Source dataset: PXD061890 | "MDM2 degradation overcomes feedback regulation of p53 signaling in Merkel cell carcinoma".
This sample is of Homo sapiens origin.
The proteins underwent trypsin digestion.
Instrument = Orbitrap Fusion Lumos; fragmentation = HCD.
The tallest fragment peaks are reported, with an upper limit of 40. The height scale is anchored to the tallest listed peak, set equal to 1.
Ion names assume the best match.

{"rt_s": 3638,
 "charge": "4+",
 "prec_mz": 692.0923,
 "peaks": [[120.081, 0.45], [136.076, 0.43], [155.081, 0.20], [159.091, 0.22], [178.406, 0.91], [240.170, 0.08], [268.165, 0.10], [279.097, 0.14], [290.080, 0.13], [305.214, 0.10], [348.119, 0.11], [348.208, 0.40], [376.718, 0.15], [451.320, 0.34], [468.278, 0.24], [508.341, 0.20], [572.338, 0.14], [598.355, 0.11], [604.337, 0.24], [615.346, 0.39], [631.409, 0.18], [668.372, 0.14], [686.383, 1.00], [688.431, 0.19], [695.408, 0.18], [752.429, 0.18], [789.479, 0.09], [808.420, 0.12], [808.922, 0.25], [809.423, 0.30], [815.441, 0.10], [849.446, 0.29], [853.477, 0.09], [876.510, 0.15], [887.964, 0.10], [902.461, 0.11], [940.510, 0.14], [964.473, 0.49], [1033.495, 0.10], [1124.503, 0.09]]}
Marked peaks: immonium F at 120.08; immonium Y at 136.08; internal PG at 155.08; internal PGI at 268.17; internal YD at 279.10; internal C(+57.02)E at 290.08; whole tag at 305.21; y3(2+) at 348.21; y4(2+) at 376.72; y1 at 451.32; b1 at 468.28; y9-CH4SO(2+) at 572.34; y2 at 598.36; y9(2+) at 604.34; b2 at 615.35; y3-CH4SO at 631.41; b3-H2O at 668.37; b3 at 686.38; y4-CH4SO at 688.43; y3 at 695.41; y4 at 752.43; y5-CH4SO at 789.48; b4 at 849.45; y5 at 853.48; y6-CH4SO at 876.51; y6 at 940.51; b5 at 964.47; b6 at 1124.50
Ranking:
1) (+304.21)-YFAYDC(+57.02)EASFPGISTGPM(+15.99)K(+304.21) [99%]
Formula: C113[13C]14H187N23[15N]4O37S2
Calculated mass: 2764.3374 Da
Mass error: +1.0 ppm
Species: Homo sapiens
Neutral mass: 2764.340 Da
Residues whose order the peaks leave open: E7-F10, P11-I13